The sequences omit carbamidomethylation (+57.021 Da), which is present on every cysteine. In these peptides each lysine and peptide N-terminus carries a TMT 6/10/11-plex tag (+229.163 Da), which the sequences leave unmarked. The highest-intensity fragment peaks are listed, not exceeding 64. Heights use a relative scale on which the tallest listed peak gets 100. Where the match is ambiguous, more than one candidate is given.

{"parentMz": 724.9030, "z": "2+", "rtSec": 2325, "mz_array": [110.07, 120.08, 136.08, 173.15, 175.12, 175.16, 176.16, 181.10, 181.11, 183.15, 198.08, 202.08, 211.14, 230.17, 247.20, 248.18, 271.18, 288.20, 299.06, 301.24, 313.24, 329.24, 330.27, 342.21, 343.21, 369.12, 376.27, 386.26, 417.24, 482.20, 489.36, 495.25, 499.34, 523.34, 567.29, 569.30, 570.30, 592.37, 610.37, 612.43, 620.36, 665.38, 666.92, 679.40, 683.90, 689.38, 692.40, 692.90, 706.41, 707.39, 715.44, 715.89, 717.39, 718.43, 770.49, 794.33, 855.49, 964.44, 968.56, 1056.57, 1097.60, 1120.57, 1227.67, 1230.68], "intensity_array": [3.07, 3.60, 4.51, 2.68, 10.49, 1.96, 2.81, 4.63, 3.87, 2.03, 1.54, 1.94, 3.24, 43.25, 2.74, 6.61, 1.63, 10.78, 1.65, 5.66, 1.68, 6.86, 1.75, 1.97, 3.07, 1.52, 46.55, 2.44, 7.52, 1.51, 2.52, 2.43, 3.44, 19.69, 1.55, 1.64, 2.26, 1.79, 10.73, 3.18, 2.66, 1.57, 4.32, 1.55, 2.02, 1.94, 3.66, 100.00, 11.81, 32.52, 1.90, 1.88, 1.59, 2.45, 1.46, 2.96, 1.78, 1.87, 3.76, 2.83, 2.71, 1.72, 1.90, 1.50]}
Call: VGLLSAM[Oxidation]DELR
ID confidence: 0.90
Modifications: oxidation on M7
Monoisotopic mass: 1447.7908 Da
Protein: Phosphoenolpyruvate synthase (DQK91_06945, A0A6P1ZK04)
Measured neutral mass: 1447.791 Da
Fragment matches:
- y1, 175.12
- cleaved tag, 230.17
- y2-NH3, 271.18
- y2, 288.20
- a1, 301.24
- b1, 329.24
- b2, 386.26
- y3, 417.24
- b3, 499.34
- b4, 612.43
- parent-CH4SO++, 692.90
- parent-H2O++, 715.89
- b6, 770.49
- b8-CH4SO, 968.56
- y10-CH4SO, 1056.57
- b9-CH4SO, 1097.60
- y10, 1120.57

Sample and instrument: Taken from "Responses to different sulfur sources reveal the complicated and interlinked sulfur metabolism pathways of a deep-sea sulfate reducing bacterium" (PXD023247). The sample is from Oceanidesulfovibrio marinus. Experimental condition: run type: fraction series; strain: CS1; material: cells. Proteins were proteolysed with trypsin. These are HCD spectra acquired on Q Exactive Plus.